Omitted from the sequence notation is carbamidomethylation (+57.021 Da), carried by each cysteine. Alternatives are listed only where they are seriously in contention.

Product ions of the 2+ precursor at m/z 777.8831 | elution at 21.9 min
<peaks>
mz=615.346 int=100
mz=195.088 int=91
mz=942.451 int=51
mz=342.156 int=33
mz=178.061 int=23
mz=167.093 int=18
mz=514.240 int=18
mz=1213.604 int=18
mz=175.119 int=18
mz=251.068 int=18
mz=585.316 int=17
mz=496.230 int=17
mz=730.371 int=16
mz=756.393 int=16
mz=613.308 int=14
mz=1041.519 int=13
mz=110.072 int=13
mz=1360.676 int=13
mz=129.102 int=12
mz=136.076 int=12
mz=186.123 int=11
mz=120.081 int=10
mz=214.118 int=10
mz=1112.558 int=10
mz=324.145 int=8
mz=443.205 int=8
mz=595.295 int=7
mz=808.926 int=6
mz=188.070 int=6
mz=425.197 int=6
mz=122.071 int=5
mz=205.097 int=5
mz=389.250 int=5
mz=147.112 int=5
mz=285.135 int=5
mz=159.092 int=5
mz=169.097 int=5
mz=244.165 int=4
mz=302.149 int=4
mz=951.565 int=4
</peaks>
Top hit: GHFTAVPDDPETLR - firm
Modified residues: none | Formula: C68H103N19O23 | Theoretical neutral mass: 1553.7474 Da | Matched intensity: 77% | Backbone bonds with an ion: 9 of 13 | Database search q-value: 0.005 | Stretches of unproven order: G1-H2, P7-D8, P10-E11, T12-L13
Fragment annotation:
<peaks>
mz=615.346 int=100 [y5+]
mz=195.088 int=91 [b2+]
mz=942.451 int=51 [y8+]
mz=342.156 int=33 [b3+]
mz=178.061 int=23 [?]
mz=167.093 int=18 [a2+]
mz=514.240 int=18 [b5+]
mz=1213.604 int=18 [y11+]
mz=175.119 int=18 [y1+]
mz=251.068 int=18 [?]
mz=585.316 int=17 [a6+]
mz=496.230 int=17 [b5-H2O+]
mz=730.371 int=16 [y6+]
mz=756.393 int=16 [?]
mz=613.308 int=14 [b6+]
mz=1041.519 int=13 [y9+]
mz=110.072 int=13 [imm(H)]
mz=1360.676 int=13 [y12+]
mz=129.102 int=12 [?]
mz=136.076 int=12 [?]
mz=186.123 int=11 [?]
mz=120.081 int=10 [imm(F)]
mz=214.118 int=10 [?]
mz=1112.558 int=10 [y10+]
mz=324.145 int=8 [b3-H2O+]
mz=443.205 int=8 [b4+]
mz=595.295 int=7 [b6-H2O+]
mz=808.926 int=6 [?]
mz=188.070 int=6 [?]
mz=425.197 int=6 [b4-H2O+]
mz=122.071 int=5 [?]
mz=205.097 int=5 [?]
mz=389.250 int=5 [y3+]
mz=147.112 int=5 [?]
mz=285.135 int=5 [int. HF]
mz=159.092 int=5 [?]
mz=169.097 int=5 [?]
mz=244.165 int=4 [?]
mz=302.149 int=4 [?]
mz=951.565 int=4 [?]
</peaks>

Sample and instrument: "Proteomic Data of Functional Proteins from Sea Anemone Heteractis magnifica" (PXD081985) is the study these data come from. Sample details: organism: Heteractis magnifica; material: tentacle tissue. The digestion used trypsin. How were the spectra acquired? On Q Exactive, using HCD.